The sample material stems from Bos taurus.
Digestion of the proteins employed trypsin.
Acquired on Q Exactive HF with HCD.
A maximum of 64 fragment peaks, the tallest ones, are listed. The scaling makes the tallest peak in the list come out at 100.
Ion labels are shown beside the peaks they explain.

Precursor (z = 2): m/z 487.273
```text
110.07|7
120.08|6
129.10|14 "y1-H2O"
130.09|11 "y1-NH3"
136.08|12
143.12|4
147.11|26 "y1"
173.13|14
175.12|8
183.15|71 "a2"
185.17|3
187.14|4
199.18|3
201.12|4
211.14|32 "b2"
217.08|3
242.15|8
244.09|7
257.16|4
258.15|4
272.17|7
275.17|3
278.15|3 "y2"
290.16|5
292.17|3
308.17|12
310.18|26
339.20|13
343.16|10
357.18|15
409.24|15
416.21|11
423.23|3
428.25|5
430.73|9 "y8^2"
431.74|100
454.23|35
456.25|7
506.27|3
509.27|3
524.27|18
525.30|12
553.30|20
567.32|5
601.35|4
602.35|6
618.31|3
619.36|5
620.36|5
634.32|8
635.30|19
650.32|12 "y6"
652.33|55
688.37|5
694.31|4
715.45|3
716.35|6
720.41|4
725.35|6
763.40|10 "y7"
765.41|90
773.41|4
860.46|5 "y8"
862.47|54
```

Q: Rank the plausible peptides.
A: LPLSDVAMK
Est. probability: 99%

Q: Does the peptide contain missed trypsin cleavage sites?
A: No.

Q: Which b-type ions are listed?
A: b2.